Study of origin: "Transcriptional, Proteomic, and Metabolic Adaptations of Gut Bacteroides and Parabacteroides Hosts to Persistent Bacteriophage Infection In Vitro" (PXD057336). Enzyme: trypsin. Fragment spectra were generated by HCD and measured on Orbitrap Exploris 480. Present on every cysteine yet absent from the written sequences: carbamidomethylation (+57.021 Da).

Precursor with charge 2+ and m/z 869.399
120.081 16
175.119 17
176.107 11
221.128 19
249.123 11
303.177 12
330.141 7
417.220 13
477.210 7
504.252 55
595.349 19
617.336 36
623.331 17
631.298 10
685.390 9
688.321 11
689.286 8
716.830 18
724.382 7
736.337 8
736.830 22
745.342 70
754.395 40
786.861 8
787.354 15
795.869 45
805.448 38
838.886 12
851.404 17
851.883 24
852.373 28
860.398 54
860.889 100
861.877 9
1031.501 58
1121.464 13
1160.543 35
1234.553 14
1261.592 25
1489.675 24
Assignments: 175.119 is y1 +R, 303.177 is y3 +GA, 417.220 is y4 +N, 504.252 is y5 +S, 617.336 is y6 +L, 754.395 is y7 +H, 1031.501 is y9 +YN, 1160.543 is y10 +E, 1261.592 is y11 +T, 631.298 is y11++, 688.321 is y12++ +N, 716.830 is y13++ +G, 1489.675 is y14 +G, 745.342 is y14++, 795.869 is y15++ +T, 249.123 is b2 +FT, 477.210 is b5 +GGN, 1121.464 is b10, 1234.553 is b11 +L, 851.404 is y8-NH3, 736.337 is y14-H2O++, 736.830 is y14-NH3++, 786.861 is y15-H2O++, 787.354 is y15-NH3++, 689.286 is b7-H2O, 221.128 is a2, 860.398 is p-H2O++, 860.889 is p-NH3++, 330.141 is int TGGN, 120.081 is imm F
Candidate: FTGGNTEYNHLSNGAR 0.99
Molecular formula: C73H108N24O26; Backbone bonds with an ion: 13 of 15; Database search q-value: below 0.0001; Neutral mass: 1736.783 Da